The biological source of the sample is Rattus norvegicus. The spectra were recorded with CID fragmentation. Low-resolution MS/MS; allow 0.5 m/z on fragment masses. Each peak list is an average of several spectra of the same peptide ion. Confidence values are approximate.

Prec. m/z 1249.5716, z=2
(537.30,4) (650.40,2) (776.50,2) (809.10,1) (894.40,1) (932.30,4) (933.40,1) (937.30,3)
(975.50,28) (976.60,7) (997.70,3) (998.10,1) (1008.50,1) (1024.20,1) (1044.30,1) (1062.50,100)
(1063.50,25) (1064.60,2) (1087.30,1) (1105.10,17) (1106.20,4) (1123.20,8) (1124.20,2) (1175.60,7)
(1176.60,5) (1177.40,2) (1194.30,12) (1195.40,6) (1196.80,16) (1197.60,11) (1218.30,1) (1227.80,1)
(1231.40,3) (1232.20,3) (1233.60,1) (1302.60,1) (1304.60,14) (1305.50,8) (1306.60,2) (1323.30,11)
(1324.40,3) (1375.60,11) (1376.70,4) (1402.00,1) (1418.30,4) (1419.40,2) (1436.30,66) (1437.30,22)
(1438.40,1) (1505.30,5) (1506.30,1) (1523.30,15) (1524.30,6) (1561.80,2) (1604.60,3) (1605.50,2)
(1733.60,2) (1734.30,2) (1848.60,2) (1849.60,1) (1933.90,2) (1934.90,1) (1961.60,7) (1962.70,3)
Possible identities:
1. C[Pyro-carbamidomethyl]M[Oxidation]TLSGC[Carbamidomethyl]QSVAEISPDLIQFSR - 99%
PTMs: cyclised carbamidomethylation on C1, oxidation on M2 and carbamidomethylation on C7
Theoretical neutral mass: 2497.1287 Da
Matched intensity: 79%
Bond coverage: 8 of 21
From protein: 2-Hydroxyacid oxidase 2 (Hao2, Q07523)
Protein positions: 331-352
Order not fixed by the main ion series: C1-L4, S5-Q8, S9-V10, P15-I18, Q19-R22
Ions assigned:
(537.30,4)[y4] (650.40,2)[unknown] (776.50,2)[unknown] (809.10,1)[unknown] (894.40,1)[unknown] (932.30,4)[unknown] (933.40,1)[unknown] (937.30,3)[b8]
(975.50,28)[y8] (976.60,7)[y8 iso1] (997.70,3)[y18^2+] (998.10,1)[unknown] (1008.50,1)[unknown] (1024.20,1)[unknown] (1044.30,1)[unknown] (1062.50,100)[y9]
(1063.50,25)[y9 iso1] (1064.60,2)[unknown] (1087.30,1)[unknown] (1105.10,17)[unknown] (1106.20,4)[unknown] (1123.20,8)[b10] (1124.20,2)[b10 iso1] (1175.60,7)[y10]
(1176.60,5)[y10 iso1] (1177.40,2)[unknown] (1194.30,12)[b11] (1195.40,6)[b11 iso1] (1196.80,16)[unknown] (1197.60,11)[unknown] (1218.30,1)[unknown] (1227.80,1)[unknown]
(1231.40,3)[unknown] (1232.20,3)[unknown] (1233.60,1)[unknown] (1302.60,1)[unknown] (1304.60,14)[y11] (1305.50,8)[y11 iso1] (1306.60,2)[unknown] (1323.30,11)[b12]
(1324.40,3)[b12 iso1] (1375.60,11)[y12] (1376.70,4)[y12 iso1] (1402.00,1)[unknown] (1418.30,4)[b13-18] (1419.40,2)[unknown] (1436.30,66)[b13] (1437.30,22)[b13 iso1]
(1438.40,1)[unknown] (1505.30,5)[b14-18] (1506.30,1)[b14-18 iso1] (1523.30,15)[b14] (1524.30,6)[b14 iso1] (1561.80,2)[y14] (1604.60,3)[unknown] (1605.50,2)[unknown]
(1733.60,2)[unknown] (1734.30,2)[unknown] (1848.60,2)[unknown] (1849.60,1)[unknown] (1933.90,2)[unknown] (1934.90,1)[unknown] (1961.60,7)[b18] (1962.70,3)[b18 iso1]